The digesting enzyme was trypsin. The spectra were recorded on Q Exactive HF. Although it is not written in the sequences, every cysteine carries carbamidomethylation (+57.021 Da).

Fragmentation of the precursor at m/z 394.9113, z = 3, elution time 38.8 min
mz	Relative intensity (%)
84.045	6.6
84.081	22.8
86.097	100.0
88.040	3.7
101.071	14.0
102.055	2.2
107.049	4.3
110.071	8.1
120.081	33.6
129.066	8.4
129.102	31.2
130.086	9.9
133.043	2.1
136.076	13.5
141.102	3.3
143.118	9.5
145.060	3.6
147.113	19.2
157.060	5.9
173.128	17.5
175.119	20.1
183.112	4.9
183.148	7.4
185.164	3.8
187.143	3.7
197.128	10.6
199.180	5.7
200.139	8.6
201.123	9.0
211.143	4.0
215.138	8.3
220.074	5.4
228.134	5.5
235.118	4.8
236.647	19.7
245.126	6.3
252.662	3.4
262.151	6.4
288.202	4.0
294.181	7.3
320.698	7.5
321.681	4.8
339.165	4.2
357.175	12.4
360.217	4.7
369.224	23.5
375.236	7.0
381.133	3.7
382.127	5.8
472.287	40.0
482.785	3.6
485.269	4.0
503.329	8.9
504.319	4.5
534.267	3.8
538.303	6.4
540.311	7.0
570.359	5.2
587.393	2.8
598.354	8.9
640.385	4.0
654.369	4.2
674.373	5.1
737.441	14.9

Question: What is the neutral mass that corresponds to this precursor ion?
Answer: 1181.712 Da. Working: subtract the proton mass 1.00728 from the m/z, then multiply by 3.

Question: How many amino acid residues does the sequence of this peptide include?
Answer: Peptide length = 11 residues.

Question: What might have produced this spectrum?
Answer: KIPTSALPISR
Estimated probability: 99%

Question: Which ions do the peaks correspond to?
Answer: 84.08 = Imm-K-17; 86.10 = Imm-L/I; 175.12 = y(1); 228.13 = y(4)-17^2; 236.65 = y(4)^2; 245.13 = y(2)-17; 262.15 = y(2); 357.18 = int. PTSA; 375.24 = y(3); 472.29 = y(4); 570.36 = a(6); 598.35 = b(6)

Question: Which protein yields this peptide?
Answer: Serine/arginine repetitive matrix protein 1 (A0A7M7T7H7), residues 931 to 941 (shared; other genes: 8).

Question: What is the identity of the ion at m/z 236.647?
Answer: m/z 236.647 corresponds to y(4)^2, i.e. the last 4 residues (PISR), charge 2+.

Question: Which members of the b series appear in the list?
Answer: b6.

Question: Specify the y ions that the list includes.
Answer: y1, y2, y3 and y4.